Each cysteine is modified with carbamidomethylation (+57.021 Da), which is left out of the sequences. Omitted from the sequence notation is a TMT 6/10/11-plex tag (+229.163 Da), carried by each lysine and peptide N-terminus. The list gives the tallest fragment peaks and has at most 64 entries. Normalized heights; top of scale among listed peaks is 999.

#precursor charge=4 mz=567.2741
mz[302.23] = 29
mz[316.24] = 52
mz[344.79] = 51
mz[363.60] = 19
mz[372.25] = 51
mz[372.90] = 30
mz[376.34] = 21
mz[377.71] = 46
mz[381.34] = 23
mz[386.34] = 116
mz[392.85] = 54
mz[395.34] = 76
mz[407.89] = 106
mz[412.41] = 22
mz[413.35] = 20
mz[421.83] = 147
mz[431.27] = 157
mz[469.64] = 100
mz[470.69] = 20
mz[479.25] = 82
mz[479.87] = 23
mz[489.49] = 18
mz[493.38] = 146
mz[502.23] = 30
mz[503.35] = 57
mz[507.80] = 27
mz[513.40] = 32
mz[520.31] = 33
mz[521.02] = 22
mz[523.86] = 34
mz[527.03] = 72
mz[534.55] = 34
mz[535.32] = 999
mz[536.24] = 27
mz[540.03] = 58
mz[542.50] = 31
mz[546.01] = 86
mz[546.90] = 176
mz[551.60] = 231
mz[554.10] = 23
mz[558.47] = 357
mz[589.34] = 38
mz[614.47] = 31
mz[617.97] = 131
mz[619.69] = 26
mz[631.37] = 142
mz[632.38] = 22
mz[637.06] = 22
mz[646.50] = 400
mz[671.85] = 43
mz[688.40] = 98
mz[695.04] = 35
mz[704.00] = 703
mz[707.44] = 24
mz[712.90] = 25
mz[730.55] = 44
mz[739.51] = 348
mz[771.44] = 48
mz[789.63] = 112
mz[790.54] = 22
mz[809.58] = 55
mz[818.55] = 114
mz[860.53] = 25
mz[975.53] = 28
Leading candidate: SWQGTADGGMM[+15.9949]DRDHK (80%); alternatively SWQGTADGGM[+15.9949]MDRDHK (15%)
What each peak is (first sequence): 376.34: y1, 469.64: y10+++, 493.38: y11+++, 503.35: b2, 513.40: y2, 617.97: y8++, 631.37: b3, 632.38: b3 13C, 646.50: y9++, 688.40: b4, 704.00: y10++, 739.51: y11++, 771.44: b5-H2O, 789.63: b5 or y12++, 818.55: y13++, 860.53: b6

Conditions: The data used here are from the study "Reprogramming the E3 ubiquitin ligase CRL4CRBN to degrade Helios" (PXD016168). organism=Homo sapiens. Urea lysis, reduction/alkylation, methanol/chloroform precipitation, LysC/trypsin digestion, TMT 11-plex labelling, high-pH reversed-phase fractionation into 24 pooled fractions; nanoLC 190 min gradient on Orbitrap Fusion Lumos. Sample conditions: run type: fraction series; strain: Jurkat; material: cells; health: T-cell acute lymphoblastic leukemia cell line; time: 4 hours; tmt channels: vehicle (DMSO) x3, ALV1 1 µM, ALV2 1 µM; fraction: 14. Proteolytic enzyme: trypsin. Acquisition details: instrument Orbitrap Fusion Lumos, fragmentation CID. Low-resolution MS/MS; allow 0.5 m/z on fragment masses.